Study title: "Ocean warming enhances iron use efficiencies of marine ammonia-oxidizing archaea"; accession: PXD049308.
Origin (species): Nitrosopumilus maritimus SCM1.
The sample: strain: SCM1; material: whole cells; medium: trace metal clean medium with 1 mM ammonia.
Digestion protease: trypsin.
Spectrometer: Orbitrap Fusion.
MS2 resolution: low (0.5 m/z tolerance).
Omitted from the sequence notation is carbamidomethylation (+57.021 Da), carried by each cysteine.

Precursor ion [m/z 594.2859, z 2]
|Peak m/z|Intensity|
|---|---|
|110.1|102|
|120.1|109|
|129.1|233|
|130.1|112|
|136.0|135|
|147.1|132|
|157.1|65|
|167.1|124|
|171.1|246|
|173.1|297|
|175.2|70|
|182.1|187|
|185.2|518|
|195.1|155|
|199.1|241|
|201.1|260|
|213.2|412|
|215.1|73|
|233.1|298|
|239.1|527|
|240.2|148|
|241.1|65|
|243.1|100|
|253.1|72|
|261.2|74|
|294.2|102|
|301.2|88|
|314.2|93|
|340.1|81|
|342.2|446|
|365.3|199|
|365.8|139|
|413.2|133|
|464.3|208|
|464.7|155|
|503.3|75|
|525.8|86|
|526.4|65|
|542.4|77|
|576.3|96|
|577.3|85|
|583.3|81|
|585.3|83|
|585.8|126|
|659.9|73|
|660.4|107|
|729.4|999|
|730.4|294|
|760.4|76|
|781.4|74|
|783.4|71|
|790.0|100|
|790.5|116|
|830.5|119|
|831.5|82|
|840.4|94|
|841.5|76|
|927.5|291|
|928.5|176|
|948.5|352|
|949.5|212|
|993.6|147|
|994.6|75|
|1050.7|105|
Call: EMPTPEDQIK 99%
Molecular formula: C50H82N12O19S | Monoisotopic mass: 1186.5540 Da | Mass error: +2.7 ppm | Intensity explained: 30% | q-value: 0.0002 | Protein match: Uncharacterized protein (Nmar_0940, A9A2C5) | Position in protein: 69-78 | Measured neutral mass: 1186.557 Da | Order not shown by the fragments: E1-M2, P5-E6, D7-I9
Labelled peaks:
  147.1 y1
  503.3 y4
  729.4 y6
  365.3 y6 2+
  830.5 y7
  927.5 y8
  464.3 y8 2+
  261.2 b2
  129.1 y1-H2O
  340.1 b3-H2O
  233.1 a2
  243.1 b2-H2O or y2-NH3
  585.3 prec-H2O 2+
  730.4 y6 M+1
  831.5 y7 M+1